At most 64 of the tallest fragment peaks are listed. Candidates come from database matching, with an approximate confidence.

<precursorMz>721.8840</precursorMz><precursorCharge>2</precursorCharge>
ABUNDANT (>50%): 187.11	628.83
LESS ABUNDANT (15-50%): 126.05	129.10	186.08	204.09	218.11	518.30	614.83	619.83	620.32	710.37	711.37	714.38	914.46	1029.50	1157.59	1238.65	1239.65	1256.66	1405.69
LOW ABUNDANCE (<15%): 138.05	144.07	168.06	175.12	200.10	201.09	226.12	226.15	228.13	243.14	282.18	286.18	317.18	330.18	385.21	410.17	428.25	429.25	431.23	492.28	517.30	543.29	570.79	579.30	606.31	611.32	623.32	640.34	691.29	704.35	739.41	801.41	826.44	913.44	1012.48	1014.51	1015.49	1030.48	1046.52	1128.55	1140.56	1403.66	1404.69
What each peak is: 187.11 [y(2) +PA]; 286.18 [y(3) +V]; 243.14 [b(2) +KN]; 330.18 [b(3) +S]; 431.23 [b(4) +T]; 714.38 [b(7) +SPV]; 801.41 [b(8) +S]; 1029.50 [b(10) +NN]; 1157.59 [b(11) +K]; 579.30 [b(11)++]; 1256.66 [b(12) +V]; 628.83 [b(12)++]; 711.37 [y(7)-H2O]; 226.12 [b(2)-NH3]; 1012.48 [b(10)-NH3]; 1140.56 [b(11)-NH3]; 570.79 [b(11)-NH3++]; 1238.65 [b(12)-H2O]; 1239.65 [b(12)-NH3]; 619.83 [b(12)-H2O++]; 620.32 [b(12)-NH3++]; 385.21 [int TSPV]; 640.34 [int PVSNNK]
Proposed peptide: KNSTSPVSNNKVPA
ID confidence: very high, 99%
Modifications: none; Calculated mass: 1441.7525 Da; Observed mass: 1441.753 Da

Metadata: Species: Diaphorina citri. These peptides were analyzed without prior protease digestion. For these measurements the instrument was Orbitrap Fusion Lumos.